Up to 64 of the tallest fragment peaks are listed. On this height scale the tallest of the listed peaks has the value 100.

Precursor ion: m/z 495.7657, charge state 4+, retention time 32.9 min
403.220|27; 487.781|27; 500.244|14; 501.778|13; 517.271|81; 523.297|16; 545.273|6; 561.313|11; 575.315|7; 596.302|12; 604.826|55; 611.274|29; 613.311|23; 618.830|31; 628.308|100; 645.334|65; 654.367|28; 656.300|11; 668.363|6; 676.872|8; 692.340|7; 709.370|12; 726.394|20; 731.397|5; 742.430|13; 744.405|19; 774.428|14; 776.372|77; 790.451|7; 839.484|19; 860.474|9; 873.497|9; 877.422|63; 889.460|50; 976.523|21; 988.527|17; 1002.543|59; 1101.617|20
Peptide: SFIDKKAWPYVQNDLR
ID confidence: 0.90
Elemental formula: C92H138N24O25 | Theoretical neutral mass: 1979.0265 Da | Mass error: +3.6 ppm | Intensity explained: 41% | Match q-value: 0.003 | Neutral mass: 1979.034 Da | Residues whose order the peaks leave open: S1-A7, P9-Y10, N13-R16
Peak assignments: 500.24 [y4-NH3] | 517.27 [y4] | 618.83 [b10(2+)] | 628.31 [y5-NH3] | 645.33 [y5] | 668.36 [b11(2+)] | 726.39 [y6-H2O] | 744.41 [y6] | 790.45 [b7] | 889.46 [y7-H2O] | 976.52 [b8]

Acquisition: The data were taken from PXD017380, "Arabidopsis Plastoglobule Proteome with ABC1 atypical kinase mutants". Organism: Arabidopsis thaliana. Enzyme: trypsin. Acquired on Q Exactive.